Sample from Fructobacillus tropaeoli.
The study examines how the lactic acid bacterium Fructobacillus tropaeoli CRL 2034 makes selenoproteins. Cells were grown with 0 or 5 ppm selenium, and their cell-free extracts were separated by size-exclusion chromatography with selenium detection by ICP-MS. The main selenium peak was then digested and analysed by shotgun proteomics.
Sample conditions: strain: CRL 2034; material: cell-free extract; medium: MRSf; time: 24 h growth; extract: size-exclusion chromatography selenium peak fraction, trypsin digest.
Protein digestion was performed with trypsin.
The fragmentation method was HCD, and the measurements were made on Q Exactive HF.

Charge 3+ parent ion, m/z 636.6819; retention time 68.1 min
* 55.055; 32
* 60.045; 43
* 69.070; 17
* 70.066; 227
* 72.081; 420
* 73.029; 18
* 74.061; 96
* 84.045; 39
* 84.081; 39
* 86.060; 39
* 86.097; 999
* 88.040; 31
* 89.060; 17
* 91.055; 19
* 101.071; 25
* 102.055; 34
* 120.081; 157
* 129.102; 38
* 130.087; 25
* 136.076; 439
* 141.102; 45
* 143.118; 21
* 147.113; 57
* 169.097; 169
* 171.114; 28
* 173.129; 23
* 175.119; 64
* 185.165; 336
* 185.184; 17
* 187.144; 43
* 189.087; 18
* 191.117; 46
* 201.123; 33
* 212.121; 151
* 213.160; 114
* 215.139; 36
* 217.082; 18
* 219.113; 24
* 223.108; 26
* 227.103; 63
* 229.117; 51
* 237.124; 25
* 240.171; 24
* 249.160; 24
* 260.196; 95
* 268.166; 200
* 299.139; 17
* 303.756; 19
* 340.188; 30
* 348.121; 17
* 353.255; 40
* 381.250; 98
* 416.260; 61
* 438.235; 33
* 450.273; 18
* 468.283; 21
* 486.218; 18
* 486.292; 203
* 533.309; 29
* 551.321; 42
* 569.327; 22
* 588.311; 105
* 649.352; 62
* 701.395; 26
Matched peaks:
* 147.113 = y1 +K
* 74.061 = y1^2
* 260.196 = y2 +L
* 486.292 = y4 +PE
* 649.352 = y5 +Y
* 213.160 = b2 +LV
* 381.250 = b4 +PA
* 129.102 = y1-18
* 130.087 = y1-17
* 468.283 = y4-18
* 185.165 = a2
* 353.255 = a4
* 141.102 = internal-PA-28
* 143.118 = internal-AV-28
* 169.097 = internal-PA
* 171.114 = internal-AV
* 173.129 = internal-IS-28
* 187.144 = internal-TL-28
* 189.087 = internal-ST
* 201.123 = internal-IS
* 215.139 = internal-TL
* 227.103 = internal-PE
* 229.117 = internal-LD
* 268.166 = internal-VPA
* 340.188 = internal-PEL
* 569.327 = internal-PAVIST
* 60.045 = S immonium
* 70.066 = P immonium
* 72.081 = V immonium
* 84.045 = E-18 immonium
* 84.081 = K-17 immonium
* 86.097 = L/I immonium
* 88.040 = D immonium
* 102.055 = E immonium
* 136.076 = Y immonium
Candidate: LVPAVISTLDSYYPELK
Estimated confidence: 0.90
Other candidates: n/a
Mods: none | Molecular formula: C90H142N18O27 | Calculated monoisotopic mass: 1907.0292 Da | Precursor mass error: -2.8 ppm | Cleavages seen: 6 of 16 | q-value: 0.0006 | Protein match: Alanine--tRNA ligase (alaS, A0ABM9MYZ5) | Location: 336-352 | Order not fixed by the main ion series: L1-V2, P3-A4, V5-Y12, P14-E15